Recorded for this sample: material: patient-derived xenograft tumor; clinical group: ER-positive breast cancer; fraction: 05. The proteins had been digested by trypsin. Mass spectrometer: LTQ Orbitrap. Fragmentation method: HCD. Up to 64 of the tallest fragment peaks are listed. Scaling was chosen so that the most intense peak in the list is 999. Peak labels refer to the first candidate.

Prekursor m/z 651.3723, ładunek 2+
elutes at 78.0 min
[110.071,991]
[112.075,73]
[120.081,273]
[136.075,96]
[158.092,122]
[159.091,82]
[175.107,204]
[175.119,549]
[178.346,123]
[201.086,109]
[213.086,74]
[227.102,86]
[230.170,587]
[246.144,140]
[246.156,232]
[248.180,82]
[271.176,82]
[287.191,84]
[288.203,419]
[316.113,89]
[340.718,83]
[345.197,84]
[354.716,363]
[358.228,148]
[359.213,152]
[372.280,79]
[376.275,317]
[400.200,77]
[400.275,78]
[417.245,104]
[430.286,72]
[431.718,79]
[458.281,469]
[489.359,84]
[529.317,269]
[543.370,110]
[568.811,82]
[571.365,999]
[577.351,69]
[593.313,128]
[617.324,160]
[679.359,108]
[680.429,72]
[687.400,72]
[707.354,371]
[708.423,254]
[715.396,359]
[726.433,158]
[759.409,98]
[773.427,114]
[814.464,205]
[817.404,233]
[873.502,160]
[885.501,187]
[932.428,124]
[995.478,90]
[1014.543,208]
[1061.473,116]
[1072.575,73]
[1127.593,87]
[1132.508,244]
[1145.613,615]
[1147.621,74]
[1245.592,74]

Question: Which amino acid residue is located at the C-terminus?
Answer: That is arginine (R).

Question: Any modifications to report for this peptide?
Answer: Yes, it has a TMT 6/10/11-plex tag on the N-terminus.

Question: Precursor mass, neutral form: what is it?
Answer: Neutral mass: 1300.730 Da; formula: (m/z − 1.00728) × 2.

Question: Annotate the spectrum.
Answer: 175.12 = y1, 288.20 = y2, 417.25 = y3, 773.43 = y6, 287.19 = b1, 400.28 = b2, 529.32 = b3, 715.40 = b4, 814.46 = b5, 885.50 = b6, 1014.54 = b7, 158.09 = y1-NH3, 271.18 = y2-NH3, 372.28 = a2, 687.40 = a4, 159.09 = immonium W, 230.17 = whole tag

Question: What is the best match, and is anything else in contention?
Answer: [TMT6plex]-GLEWVAEIR
ID confidence: very high
Close rivals: nothing close
Probably co-isolated: [TMT6plex]-EVIHLAEDAEAELER (3+, m/z 651.67): 458.28 = b2, 571.37 = b3, 617.32 = y5, 708.42 = b4, 817.40 = y7, 932.43 = y8, 1061.47 = y9, 1132.51 = y10, 1245.59 = y11